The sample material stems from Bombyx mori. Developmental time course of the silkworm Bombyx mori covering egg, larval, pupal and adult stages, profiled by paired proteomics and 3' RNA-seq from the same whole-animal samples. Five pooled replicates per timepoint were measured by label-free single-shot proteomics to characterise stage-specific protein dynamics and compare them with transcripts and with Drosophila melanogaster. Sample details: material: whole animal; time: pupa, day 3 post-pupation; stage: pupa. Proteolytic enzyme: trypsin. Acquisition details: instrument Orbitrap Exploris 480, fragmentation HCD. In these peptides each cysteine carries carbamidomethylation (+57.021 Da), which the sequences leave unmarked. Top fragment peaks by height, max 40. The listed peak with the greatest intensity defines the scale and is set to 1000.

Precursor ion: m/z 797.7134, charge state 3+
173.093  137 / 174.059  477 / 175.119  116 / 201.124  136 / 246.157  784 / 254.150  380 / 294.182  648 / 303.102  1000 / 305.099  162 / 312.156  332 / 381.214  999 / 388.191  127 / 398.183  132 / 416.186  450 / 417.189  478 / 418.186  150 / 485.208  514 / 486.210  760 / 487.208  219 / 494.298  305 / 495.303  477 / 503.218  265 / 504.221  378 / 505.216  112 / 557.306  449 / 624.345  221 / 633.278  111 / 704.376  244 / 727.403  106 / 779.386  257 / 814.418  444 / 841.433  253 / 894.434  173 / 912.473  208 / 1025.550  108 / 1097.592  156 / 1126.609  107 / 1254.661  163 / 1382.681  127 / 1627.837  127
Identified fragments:
173.09: b_2+
175.12: y_1+
246.16: y_2+
254.15: b_3-H2O+
312.16: PVD internal
557.31: y_5+
704.38: y_6+
814.42: y_15++
841.43: y_7+
894.43: y_16++
912.47: y_8+
1025.55: y_9+
1126.61: y_10+
1254.66: y_12+
1627.84: y_15+
Suggested sequence: ATVANM(ox)CPEFGATLAHFPVDAR
Est. probability: 99%
PTMs: oxidation on M6
Molecular formula: C104H159N29O32S2
Precursor mass error: +1.5 ppm
Explained intensity: 31%
Bond coverage: 12 of 21
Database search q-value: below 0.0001
Order not fixed by the main ion series: A1-T2, V3-M6, P8-F10, G11-A12, P18-D20